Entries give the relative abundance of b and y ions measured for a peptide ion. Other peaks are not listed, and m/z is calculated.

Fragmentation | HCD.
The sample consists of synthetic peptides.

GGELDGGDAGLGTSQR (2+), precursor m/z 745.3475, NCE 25
115.05 0.12 b2
175.12 0.11 y1
244.09 0.83 b3
303.18 0.08 y2
357.18 0.33 b4
390.21 0.28 y3
472.20 0.35 b5
491.26 0.17 y4
509.75 0.02 y11²⁺
529.23 0.10 b6
548.28 0.97 y5
567.26 0.04 y12²⁺
586.25 0.11 b7
623.80 0.38 y13²⁺
661.36 0.21 y6
688.33 0.05 y14²⁺
701.27 0.16 b8
716.84 0.02 y15²⁺
718.38 0.79 y7
772.31 0.18 b9
789.42 0.51 y8
829.33 0.09 b10
904.45 0.27 y9
942.42 0.17 b11
961.47 0.33 y10
999.44 0.03 b12
1018.49 1.00 y11
1100.49 0.04 b13
1133.52 1.00 y12
1187.52 0.01 b14
1246.60 0.08 y13
1315.58 0.02 b15

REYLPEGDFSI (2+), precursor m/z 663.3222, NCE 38
132.10 0.18 y1
219.13 0.29 y2
286.15 0.06 b2
330.18 0.02 b5²⁺
366.20 0.01 y3
394.70 0.01 b6²⁺
423.21 0.01 b7²⁺
449.21 0.15 b3
562.30 0.59 b4
659.35 0.01 b5
764.35 0.02 y7
788.39 0.15 b6
845.42 0.07 b7
960.44 1.00 b8
1107.51 0.04 b9
1194.54 0.02 b10

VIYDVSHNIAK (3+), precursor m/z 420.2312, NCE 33
147.11 1.00 y1
213.16 0.23 b2
218.15 0.44 y2
291.67 0.06 y5²⁺
331.23 0.08 y3
335.19 0.21 y6²⁺
384.72 0.20 y7²⁺
442.24 0.21 y8²⁺
445.28 0.37 y4
523.77 0.25 y9²⁺
582.34 0.29 y5
669.37 0.67 y6
768.44 0.31 y7
883.46 0.44 y8
1046.53 0.07 y9

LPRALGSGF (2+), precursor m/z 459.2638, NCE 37
166.09 1.00 y1
211.14 0.01 b2
219.64 0.01 b4²⁺
223.11 0.41 y2
276.19 0.01 b5²⁺
310.14 0.02 y3
367.25 0.10 b3
402.72 0.01 y8²⁺
438.28 0.14 b4
551.28 0.01 y6
551.37 0.11 b5
608.39 0.20 b6
695.42 0.17 b7
707.38 0.09 y7
752.44 0.37 b8
804.44 0.50 y8

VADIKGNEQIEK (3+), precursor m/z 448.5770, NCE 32
147.11 0.36 y1
171.11 0.35 b2
259.15 0.03 y4²⁺
276.16 0.30 y2
286.14 0.07 b3
323.67 0.01 y5²⁺
380.70 0.01 y6²⁺
389.24 0.19 y3
399.22 0.01 b4
473.25 0.94 y8²⁺
478.25 0.01 b9²⁺
517.30 0.11 y4
529.80 0.61 y9²⁺
534.79 0.03 b10²⁺
587.31 0.29 y10²⁺
599.31 0.03 b11²⁺
622.83 0.57 y11²⁺
646.34 0.06 y5
698.38 0.01 b7
760.38 0.08 y6
817.41 1.00 y7
945.50 0.33 y8
955.48 0.01 b9
1058.58 0.02 y9
1173.61 0.01 y10

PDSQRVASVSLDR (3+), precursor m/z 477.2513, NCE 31
175.12 0.12 y1
213.09 0.09 b2
245.63 0.01 y4²⁺
290.15 0.02 y2
292.64 0.05 b5²⁺
295.17 0.01 y5²⁺
300.12 0.01 b3
342.18 0.04 b6²⁺
377.70 0.07 b7²⁺
403.23 0.03 y3
421.21 0.06 b8²⁺
470.75 0.01 b9²⁺
490.26 0.20 y4
501.79 0.01 y9²⁺
514.26 0.01 b10²⁺
565.82 0.04 y10²⁺
584.28 0.01 b5
589.33 0.04 y5
609.33 0.58 y11²⁺
628.32 0.01 b12²⁺
666.85 1.00 y12²⁺
676.36 0.10 y6
683.35 0.01 b6
747.40 0.05 y7
754.38 0.02 b7
841.42 0.03 b8
846.47 0.02 y8
1027.52 0.01 b10

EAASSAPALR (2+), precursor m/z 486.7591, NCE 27
175.12 0.05 y1
201.09 0.25 b2
264.17 0.02 y5²⁺
272.12 0.08 b3
288.20 0.02 y2
307.68 0.01 y6²⁺
351.20 0.05 y7²⁺
359.16 0.02 b4
359.24 0.03 y3
386.72 0.01 y8²⁺
422.24 0.01 y9²⁺
446.19 0.01 b5
456.29 1.00 y4
517.23 0.01 b6
527.33 0.43 y5
614.36 0.65 y6
701.39 0.58 y7
772.43 0.44 y8
843.47 0.02 y9